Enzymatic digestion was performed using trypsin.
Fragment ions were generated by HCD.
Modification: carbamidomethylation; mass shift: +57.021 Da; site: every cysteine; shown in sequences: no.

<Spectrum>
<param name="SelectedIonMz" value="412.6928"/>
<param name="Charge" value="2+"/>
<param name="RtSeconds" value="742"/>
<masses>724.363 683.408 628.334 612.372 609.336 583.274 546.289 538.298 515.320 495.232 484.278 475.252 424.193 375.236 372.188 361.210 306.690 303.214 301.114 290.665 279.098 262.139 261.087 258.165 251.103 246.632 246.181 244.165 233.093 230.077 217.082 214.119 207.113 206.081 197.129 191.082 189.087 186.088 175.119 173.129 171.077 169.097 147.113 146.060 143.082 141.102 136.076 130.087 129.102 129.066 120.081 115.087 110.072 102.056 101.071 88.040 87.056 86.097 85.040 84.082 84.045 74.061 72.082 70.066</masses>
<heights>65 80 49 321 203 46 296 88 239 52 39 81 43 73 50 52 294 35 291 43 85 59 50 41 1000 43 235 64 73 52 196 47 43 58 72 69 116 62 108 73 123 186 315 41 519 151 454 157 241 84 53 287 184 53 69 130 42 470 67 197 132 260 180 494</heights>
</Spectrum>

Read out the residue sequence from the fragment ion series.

The precursor has m/z 412.6928 and charge 2+, which gives a neutral mass of 823.371 Da.

Take water plus a proton (19.018) as the start and read the y series from the C-terminus:
y1 147.113: +128.095 = K
y2 246.181: +99.068 = V
y3 361.210: +115.029 = D
y4 475.252: +114.042 = N
y5 546.289: +71.037 = A
From the end of the y ladder to the whole peptide (MH+): 278.09 = a gap that may be D + Y, or F + M, or M + M(+15.99) (this step gives no order)

These singly charged ions give only part of the sequence: (278.09 Da)ANDVK.

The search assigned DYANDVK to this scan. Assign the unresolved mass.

278.09: DY, 278.090 by calculation
The peptide's calculated mass is 823.371 Da.

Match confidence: 99%
Assignments:
ion	m/z
imm(V)	72.082
imm(K-NH3)	84.082
imm(N)	87.056
a1	88.040
y1-H2O	129.102
y1-NH3	130.087
imm(Y)	136.076
y1	147.113
y2	246.181
a2	251.103
b2-H2O	261.087
b2	279.098
AND internal	301.114
y3	361.210
y4	475.252
y5	546.289